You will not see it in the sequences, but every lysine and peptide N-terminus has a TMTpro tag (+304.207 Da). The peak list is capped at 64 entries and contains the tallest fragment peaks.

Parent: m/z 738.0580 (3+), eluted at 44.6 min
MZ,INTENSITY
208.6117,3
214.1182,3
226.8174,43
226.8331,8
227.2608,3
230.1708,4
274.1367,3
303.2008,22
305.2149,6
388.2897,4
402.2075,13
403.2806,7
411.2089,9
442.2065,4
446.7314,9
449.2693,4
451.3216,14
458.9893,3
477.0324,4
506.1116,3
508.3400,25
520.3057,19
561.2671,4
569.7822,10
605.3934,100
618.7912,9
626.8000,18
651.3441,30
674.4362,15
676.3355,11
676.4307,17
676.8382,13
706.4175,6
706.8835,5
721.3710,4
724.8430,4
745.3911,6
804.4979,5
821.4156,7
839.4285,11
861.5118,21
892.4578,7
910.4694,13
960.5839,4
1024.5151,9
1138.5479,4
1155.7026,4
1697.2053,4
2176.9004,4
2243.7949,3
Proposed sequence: SGAMSTANNNVGGAAPGK [99%]
Formula: C79[13C]14H156N24[15N]4O31S
Calculated mass: 2211.1563 Da
Matched intensity: 58%
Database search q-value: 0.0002
Order not fixed by the main ion series: S1-G2, S5-T6, G13-A14
Fragment assignments:
- 451.3216: y1
- 508.3400: y2
- 605.3934: y3
- 303.2008: y3^2
- 676.4307: y4
- 804.4979: y6
- 861.5118: y7
- 960.5839: y8
- 449.2693: b2
- 520.3057: b3
- 651.3441: b4
- 839.4285: b6
- 910.4694: b7
- 1024.5151: b8
- 1138.5479: b9
- 821.4156: b6-H2O
- 892.4578: b7-H2O
- 214.1182: int NV
- 442.2065: int NNNV
- 305.2149: intact tag

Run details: The proteins underwent trypsin digestion. The instrument in this experiment was Orbitrap Fusion Lumos.